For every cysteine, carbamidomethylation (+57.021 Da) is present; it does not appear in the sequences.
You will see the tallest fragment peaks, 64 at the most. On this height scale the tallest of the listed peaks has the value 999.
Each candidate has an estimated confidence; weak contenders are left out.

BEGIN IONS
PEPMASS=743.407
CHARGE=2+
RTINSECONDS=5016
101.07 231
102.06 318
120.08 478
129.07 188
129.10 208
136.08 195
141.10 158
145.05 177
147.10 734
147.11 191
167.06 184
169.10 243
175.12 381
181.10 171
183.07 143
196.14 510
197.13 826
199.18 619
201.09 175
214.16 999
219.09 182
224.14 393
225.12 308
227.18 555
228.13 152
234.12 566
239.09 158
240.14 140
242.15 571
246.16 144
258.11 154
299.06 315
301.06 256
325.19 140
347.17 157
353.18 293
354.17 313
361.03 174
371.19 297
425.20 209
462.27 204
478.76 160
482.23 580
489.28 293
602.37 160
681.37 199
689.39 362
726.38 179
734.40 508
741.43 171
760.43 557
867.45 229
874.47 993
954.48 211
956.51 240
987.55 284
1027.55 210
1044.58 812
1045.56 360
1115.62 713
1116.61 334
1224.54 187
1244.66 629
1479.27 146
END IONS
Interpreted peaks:
101.07	a1
102.06	imm. E
129.07	internal-AG
175.12	y1
201.09	internal-EA
214.16	a2
224.14	b2-H2O
225.12	b2-NH3
228.13	internal-LN
242.15	b2
246.16	y2
258.11	internal-EAG
353.18	b3-H2O
354.17	b3-NH3
371.19	b3
425.20	b4-NH3
482.23	b5-NH3
489.28	y5
602.37	y6
689.39	y7
726.38	b7
734.40	prec-H2O++
760.43	y8
874.47	y9
987.55	y10
1027.55	y11-NH3
1044.58	y11
1115.62	y12
1244.66	y13
Hits:
1. QLEAGLNASLAATAR, near certain, 99%
Matched intensity: 53% | Bonds covered: 11 of 14 | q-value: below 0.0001 | Organism: Chlamydomonas reinhardtii | Neutral mass: 1484.799 Da

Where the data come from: This one is from Chlamydomonas reinhardtii. The sample: strain: 21gr (CC-1690, mt+); genotype: wild type; material: cilia. Digestion of the proteins employed trypsin. Fragment spectra were generated by HCD and measured on Q Exactive HF.